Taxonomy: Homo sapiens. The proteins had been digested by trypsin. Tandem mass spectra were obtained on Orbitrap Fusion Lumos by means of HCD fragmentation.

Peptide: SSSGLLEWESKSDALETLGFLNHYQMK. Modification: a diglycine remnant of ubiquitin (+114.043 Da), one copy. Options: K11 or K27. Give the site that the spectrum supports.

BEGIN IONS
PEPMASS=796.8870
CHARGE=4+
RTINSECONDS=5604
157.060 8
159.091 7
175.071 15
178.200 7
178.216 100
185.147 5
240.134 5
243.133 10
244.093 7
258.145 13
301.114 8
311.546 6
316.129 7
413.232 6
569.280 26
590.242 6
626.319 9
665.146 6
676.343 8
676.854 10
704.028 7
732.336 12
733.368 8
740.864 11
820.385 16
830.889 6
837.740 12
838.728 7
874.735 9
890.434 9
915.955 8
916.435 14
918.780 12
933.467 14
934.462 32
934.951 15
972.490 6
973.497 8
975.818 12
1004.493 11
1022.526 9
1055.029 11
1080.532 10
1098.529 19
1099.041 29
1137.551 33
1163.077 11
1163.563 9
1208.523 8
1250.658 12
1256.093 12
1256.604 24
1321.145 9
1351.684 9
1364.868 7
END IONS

The modification resides on K11; written in full, SSSGLLEWESK[GG]SDALETLGFLNHYQMK. The assignment to K11 agrees with y_4 at 569.280, y_7 at 933.467 and y_9 at 1137.551, while the assignment to K27 does not.

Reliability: very strong
Interpreted peaks: b_2-H2O = 157.060, W immonium = 159.091, b_2 = 175.071, int(SGL-H2O) = 240.134, b_3-H2O = 244.093, int(SGL) = 258.145, b_4-H2O = 301.114, y_4 = 569.280, y_11 2+ = 676.343, y_12 2+ = 740.864, y_6 = 820.385, y_20 3+ = 837.740, y_15 2+ = 890.434, y_7-NH3 = 916.435, y_7 = 933.467, y_17 2+ = 1055.029, y_8 = 1080.532, y_18 2+ = 1098.529, y_9 = 1137.551, y_19 2+ = 1163.077, y_10 = 1250.658, y_20 2+ = 1256.093, y_20 2+ iso1 = 1256.604, y_11 = 1351.684